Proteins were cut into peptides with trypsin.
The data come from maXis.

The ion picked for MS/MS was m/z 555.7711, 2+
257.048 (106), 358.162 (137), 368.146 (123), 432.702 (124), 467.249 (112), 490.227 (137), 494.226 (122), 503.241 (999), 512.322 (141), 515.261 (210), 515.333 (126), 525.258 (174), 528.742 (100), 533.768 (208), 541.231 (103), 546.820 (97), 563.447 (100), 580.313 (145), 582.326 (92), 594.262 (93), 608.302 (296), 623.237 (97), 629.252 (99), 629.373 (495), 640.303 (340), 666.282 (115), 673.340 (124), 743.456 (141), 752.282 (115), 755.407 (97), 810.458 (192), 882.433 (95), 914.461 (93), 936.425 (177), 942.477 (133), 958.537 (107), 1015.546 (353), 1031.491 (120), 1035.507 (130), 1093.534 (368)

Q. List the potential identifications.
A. {"DLELHPAC(+57.02)R": "98%"}

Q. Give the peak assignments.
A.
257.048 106 ?
358.162 137 b3
368.146 123 ?
432.702 124 ?
467.249 112 ?
490.227 137 ?
494.226 122 ?
503.241 999 y4
512.322 141 ?
515.261 210 ?
515.333 126 ?
525.258 174 ?
528.742 100 ?
533.768 208 ?
541.231 103 ?
546.820 97 ?
563.447 100 ?
580.313 145 a5
582.326 92 ?
594.262 93 ?
608.302 296 b5
623.237 97 ?
629.252 99 ?
629.373 495 ?
640.303 340 y5
666.282 115 ?
673.340 124 ?
743.456 141 ?
752.282 115 ?
755.407 97 ?
810.458 192 ?
882.433 95 y7
914.461 93 ?
936.425 177 b8
942.477 133 ?
958.537 107 ?
1015.546 353 ?
1031.491 120 ?
1035.507 130 ?
1093.534 368 ?